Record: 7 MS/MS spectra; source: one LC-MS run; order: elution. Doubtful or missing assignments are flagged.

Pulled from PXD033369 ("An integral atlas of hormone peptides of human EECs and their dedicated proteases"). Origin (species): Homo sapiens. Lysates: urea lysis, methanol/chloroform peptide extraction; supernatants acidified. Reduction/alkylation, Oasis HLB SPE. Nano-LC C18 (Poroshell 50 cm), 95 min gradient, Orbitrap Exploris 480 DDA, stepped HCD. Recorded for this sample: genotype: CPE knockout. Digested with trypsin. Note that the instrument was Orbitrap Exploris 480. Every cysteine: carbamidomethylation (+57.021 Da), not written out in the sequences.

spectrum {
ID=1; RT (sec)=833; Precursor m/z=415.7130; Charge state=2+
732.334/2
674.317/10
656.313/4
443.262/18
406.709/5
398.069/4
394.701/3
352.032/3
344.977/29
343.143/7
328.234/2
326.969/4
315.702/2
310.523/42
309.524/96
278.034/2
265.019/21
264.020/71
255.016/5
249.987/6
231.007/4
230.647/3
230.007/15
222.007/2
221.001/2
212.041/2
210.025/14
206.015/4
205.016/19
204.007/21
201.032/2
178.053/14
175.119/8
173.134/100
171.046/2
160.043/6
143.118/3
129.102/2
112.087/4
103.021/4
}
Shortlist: unknown

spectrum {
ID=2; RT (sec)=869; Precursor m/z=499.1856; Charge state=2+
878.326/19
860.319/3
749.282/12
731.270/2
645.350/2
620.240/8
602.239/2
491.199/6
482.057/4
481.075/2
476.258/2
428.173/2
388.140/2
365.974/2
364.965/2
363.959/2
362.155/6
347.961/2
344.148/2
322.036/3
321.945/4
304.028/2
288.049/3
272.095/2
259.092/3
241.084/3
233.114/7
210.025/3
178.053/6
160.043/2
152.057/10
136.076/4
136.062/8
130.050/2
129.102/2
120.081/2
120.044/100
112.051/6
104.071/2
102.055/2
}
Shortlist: unidentified

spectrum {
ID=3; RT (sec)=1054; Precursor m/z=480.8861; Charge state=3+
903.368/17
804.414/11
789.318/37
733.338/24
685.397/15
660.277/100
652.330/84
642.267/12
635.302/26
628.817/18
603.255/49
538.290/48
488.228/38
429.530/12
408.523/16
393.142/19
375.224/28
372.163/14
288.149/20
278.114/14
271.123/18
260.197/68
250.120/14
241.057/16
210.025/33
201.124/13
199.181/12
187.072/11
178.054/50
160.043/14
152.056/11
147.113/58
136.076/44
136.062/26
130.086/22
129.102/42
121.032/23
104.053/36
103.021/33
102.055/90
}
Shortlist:
1. MRAEDGENYDIK [0.99]
Modified residues: none
Error: +1.0 ppm
Protein: Tubulin-specific chaperone A (TBCA, O75347)
Protein positions: 40-51
Organism: Homo sapiens
Fragment matches: 660.277 b_6 | 102.055 E immonium | 652.330 y_5 | 260.197 y_2 | 147.113 y_1 | 603.255 b_5 | 538.290 y_4 | 136.076 Y immonium | 129.102 y_1-H2O | 488.228 b_4 | 789.318 b_7 | 104.053 M immonium | 375.224 y_3 | 635.302 y_5-NH3 | 130.086 y_1-NH3 | 288.149 b_2 | 393.142 int NYD | 271.123 b_2-NH3 | 903.368 b_8 | 278.114 int NY | 250.120 int NY-CO | 642.267 b_6-H2O | 187.072 int GE

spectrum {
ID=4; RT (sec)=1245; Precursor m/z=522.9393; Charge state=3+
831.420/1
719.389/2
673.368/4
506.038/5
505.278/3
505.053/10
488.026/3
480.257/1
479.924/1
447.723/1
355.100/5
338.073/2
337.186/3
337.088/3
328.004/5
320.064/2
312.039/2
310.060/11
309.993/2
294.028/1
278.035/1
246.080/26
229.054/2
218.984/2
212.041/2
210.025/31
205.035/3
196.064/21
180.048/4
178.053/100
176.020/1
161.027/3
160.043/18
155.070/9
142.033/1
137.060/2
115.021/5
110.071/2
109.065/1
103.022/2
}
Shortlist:
1. [+42.0106]-SSGNAKIGHPAPNFK [0.60]
Fragment matches: 673.368 y_6 | 505.278 y_4 | 337.186 y_6^2 | 719.389 y_14^2 | 110.071 H immonium | 447.723 b_9^2 | 480.257 y_14^3 13C | 479.924 y_14^3

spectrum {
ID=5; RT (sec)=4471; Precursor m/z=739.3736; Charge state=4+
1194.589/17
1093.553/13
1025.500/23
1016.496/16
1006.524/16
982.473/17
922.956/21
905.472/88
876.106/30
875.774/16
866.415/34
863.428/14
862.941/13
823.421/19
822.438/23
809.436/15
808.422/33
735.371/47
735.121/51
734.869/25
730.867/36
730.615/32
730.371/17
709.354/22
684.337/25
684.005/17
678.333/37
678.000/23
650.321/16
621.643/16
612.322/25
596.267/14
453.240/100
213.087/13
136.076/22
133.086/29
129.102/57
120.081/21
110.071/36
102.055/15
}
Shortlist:
1. [+42.0106]-STVHEILCKLSLEGDHSTPPSAYGSVK [0.90]
Modified residues: acetylation on the N-terminus
Error: +5.5 ppm
Fragment matches: 453.240 y_9^2 | 905.472 y_9 | 129.102 y_1-H2O | 735.121 prec-NH3^4 | 735.371 prec-NH3^4 13C | 110.071 H immonium | 866.415 y_17^2 | 808.422 y_8 | 876.106 y_24^3 13C | 684.337 b_18^3 13C | 734.869 prec-H2O^4 | 612.322 b_10^2 | 822.438 b_7 | 1025.500 b_18^2 | 709.354 b_6 | 136.076 Y immonium | 922.956 y_18^2 | 982.473 b_8 | 684.005 b_18^3 | 1016.496 b_18-H2O^2 | 1006.524 y_10 | 875.774 y_24^3 | 650.321 b_17^3 | 102.055 a_1 | 596.267 b_5 | 1093.553 y_11 | 213.087 b_2-H2O | 862.941 b_15^2

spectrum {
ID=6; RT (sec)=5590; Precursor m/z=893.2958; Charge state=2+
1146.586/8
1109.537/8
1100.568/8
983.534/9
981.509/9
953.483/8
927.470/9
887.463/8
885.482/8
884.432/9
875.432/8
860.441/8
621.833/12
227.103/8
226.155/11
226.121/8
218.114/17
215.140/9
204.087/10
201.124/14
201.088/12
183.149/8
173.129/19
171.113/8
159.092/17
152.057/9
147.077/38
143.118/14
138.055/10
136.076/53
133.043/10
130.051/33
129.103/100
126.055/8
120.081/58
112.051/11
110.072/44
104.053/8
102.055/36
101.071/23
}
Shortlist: no confident match

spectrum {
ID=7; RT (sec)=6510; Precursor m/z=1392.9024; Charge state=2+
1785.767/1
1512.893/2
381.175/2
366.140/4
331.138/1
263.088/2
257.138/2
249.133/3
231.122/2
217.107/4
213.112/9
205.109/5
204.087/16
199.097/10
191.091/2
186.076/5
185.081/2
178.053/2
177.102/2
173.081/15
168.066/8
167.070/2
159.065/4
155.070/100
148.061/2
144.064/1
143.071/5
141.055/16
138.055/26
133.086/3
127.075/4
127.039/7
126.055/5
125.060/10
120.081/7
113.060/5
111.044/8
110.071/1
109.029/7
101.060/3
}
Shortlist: not identified